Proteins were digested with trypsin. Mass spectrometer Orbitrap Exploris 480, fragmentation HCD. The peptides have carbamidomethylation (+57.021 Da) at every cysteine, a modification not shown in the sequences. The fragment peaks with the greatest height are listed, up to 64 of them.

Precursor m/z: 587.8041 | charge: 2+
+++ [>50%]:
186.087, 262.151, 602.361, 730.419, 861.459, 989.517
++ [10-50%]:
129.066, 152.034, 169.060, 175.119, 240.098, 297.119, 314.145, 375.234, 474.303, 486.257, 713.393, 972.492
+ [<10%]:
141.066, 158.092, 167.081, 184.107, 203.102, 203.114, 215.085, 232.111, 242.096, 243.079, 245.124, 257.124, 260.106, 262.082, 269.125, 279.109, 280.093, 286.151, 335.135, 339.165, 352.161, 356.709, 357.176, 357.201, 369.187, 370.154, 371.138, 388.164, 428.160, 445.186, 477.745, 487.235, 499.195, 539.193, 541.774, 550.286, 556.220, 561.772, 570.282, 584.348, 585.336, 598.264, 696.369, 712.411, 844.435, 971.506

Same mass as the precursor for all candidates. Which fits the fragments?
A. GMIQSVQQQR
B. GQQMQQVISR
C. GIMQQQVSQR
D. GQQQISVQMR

Option B: GQQMQQVISR.

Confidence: 0.99
Assigned peaks: y1 +R (175.119); y2 +S (262.151); y3 +I (375.234); y4 +V (474.303); y5 +Q (602.361); y6 +Q (730.419); y7 +M (861.459); y8 +Q (989.517); b2 +GQ (186.087); b3 +Q (314.145); b4 +M (445.186); y2-NH3 (245.124); y5-H2O (584.348); y5-NH3 (585.336); y6-H2O (712.411); y6-NH3 (713.393); y6-H2O 2+ (356.709); y6-NH3 2+ (357.201); y7-NH3 (844.435); y8-H2O (971.506); y8-NH3 (972.492); y8-H2O 2+ (486.257); y9-H2O 2+ (550.286); b2-NH3 (169.060); b3-NH3 (297.119); b4-NH3 (428.160); b5-NH3 (556.220); a2 (158.092); a3 (286.151); internal QM-CO (232.111); internal QQ (257.124); internal QM (260.106); internal QQM (388.164); internal MQQV (487.235)